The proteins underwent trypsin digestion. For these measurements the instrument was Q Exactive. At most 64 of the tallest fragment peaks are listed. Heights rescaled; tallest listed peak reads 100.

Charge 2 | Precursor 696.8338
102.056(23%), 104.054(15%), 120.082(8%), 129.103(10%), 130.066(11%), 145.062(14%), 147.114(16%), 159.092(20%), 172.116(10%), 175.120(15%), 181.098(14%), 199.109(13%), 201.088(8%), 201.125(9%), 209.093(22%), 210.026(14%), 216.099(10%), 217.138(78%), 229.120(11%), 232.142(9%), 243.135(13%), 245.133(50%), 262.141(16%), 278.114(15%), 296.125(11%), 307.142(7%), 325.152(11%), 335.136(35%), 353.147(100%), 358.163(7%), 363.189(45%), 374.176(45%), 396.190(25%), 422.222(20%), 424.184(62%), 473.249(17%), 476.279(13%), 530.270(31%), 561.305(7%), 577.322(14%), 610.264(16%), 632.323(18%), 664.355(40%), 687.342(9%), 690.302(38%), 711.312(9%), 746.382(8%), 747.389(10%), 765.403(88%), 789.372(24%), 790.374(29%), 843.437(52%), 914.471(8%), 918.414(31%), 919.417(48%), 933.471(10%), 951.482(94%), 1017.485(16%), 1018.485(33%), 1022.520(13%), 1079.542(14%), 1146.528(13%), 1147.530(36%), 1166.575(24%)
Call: EPSGAWTSTITDK
How sure: 99%
Not ruled out: none
Modified residues: none
Cleavages seen: 12 of 12
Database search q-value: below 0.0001
Neutral mass: 1391.653 Da
Peak assignments: y1 at 147.11, y2 at 262.14, y3 at 363.19, y4 at 476.28, y5 at 577.32, y6 at 664.36, y7 at 765.40, y8 at 951.48, y9 at 1022.52, y10 at 1079.54, y11 at 1166.58, y12++ at 632.32, y1-H2O at 129.10, y7-H2O at 747.39, y8-H2O at 933.47, b2-H2O at 209.09, b3-H2O at 296.13, b4-H2O at 353.15, b5-H2O at 424.18, b6-H2O at 610.26, b7-H2O at 711.31, a1 at 102.06, a2 at 199.11, internal-SG at 145.06, internal-SGA at 216.10, imm(W) at 159.09
Another precursor seems to contribute: MLEVEVC(cam)GPGSGR, charge 2, m/z 695.83; its peaks: y1 at 175.12, y2 at 232.14, b2 at 245.13, b3 at 374.18, b4 at 473.25, y6 at 530.27, y7 at 690.30, y8 at 789.37, b8 at 918.41, y10 at 1017.49, y11 at 1146.53